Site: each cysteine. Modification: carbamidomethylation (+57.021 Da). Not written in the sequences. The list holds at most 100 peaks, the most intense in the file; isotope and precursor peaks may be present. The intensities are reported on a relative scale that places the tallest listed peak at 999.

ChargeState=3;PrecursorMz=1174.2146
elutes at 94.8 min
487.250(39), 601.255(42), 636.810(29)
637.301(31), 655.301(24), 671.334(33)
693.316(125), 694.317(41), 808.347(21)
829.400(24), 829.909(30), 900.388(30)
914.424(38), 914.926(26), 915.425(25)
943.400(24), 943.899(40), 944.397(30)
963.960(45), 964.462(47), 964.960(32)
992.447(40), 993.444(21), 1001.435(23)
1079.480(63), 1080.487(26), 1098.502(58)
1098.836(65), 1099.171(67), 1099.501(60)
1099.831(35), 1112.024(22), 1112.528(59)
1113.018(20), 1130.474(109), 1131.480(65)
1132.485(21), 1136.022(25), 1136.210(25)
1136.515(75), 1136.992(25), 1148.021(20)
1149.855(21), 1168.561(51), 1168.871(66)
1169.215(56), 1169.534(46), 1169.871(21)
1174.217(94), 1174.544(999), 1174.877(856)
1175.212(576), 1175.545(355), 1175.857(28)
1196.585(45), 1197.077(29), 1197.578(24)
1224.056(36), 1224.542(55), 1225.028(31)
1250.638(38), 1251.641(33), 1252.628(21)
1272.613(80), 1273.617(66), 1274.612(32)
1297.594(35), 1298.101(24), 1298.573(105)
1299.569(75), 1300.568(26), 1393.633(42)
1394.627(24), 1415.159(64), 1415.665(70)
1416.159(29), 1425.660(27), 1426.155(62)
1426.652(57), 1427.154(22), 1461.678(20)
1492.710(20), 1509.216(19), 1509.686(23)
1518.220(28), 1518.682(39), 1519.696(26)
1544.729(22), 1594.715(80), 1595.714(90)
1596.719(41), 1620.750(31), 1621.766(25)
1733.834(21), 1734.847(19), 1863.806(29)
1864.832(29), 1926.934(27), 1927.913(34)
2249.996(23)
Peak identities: b10+ at 1130.474 | b12+ at 1298.573 | precursor+++ at 1174.217 | b16+ isotope at 1595.714 | b16+ at 1594.715 | y13+ at 1272.613 | b12+ isotope at 1299.569 | y13+ isotope at 1273.617 | b10+ isotope at 1131.480 | b29++ isotope at 1426.155 | b29++ 2nd isotope at 1426.652 | y20++ isotope at 964.462 | y20++ at 963.960 | b5+ at 601.255 | b16+ 2nd isotope at 1596.719 | y5+ at 487.250 | y7+ at 671.334 | y20++ 2nd isotope at 964.960 | y13+ 2nd isotope at 1274.612 | y17++ isotope at 829.909 | b8+ at 900.388 | y13++ at 636.810 | b19+ at 1863.806 | b29++ at 1425.660 | y20+ at 1926.934 | b12+ 2nd isotope at 1300.568 | y17++ at 829.400 | b9+ at 1001.435 | b29++ 3rd isotope at 1427.154 | y24++ at 1112.024 | y16+ at 1544.729 | b10+ 2nd isotope at 1132.485 | y8+ at 808.347
Top candidate: DRAEEPMATEPAPAGAPGDLGSQPPAAKDPSPSVQG and a sodium ion in place of a proton (+21.982 Da), position not fixed by the fragments (0.40)
Neutral mass: 3519.622 Da

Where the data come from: The study covers Homo sapiens and Mus musculus. Digestion protease: trypsin. The experiment used Q Exactive as its mass spectrometer.